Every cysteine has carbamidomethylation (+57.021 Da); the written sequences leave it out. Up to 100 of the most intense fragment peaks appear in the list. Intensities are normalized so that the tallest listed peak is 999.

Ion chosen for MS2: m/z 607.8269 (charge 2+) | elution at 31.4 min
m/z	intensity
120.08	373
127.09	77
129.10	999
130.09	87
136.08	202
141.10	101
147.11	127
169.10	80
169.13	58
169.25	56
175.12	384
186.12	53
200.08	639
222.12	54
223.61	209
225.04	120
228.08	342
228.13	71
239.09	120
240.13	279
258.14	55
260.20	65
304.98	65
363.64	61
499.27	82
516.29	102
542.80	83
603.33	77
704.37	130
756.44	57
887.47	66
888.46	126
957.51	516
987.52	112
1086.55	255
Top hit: KEGPVTSPPFR 99%
Monoisotopic mass: 1213.6455 Da
Bonds covered: 6 of 10
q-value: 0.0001
Source protein: Serine/threonine-protein kinase WNK1 (Wnk1, P83741)
Protein positions: 1967-1977
Species: Mus musculus
Neutral mass: 1213.639 Da
Residues whose order the peaks leave open: G3-V5, P8-F10
Fragment ions: 120.08 -> imm(F) | 175.12 -> y1 | 240.13 -> b2-H2O | 258.14 -> b2 | 499.27 -> y4-NH3 | 516.29 -> y4 | 603.33 -> y5 | 704.37 -> y6 | 957.51 -> y9 | 1086.55 -> y10

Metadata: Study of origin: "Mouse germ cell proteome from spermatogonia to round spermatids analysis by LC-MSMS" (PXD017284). The material is from Mus musculus. Sample conditions: material: male germ cells; fraction: fraction 3. The proteins had been digested by trypsin. How were the spectra acquired? On Q Exactive HF, using HCD.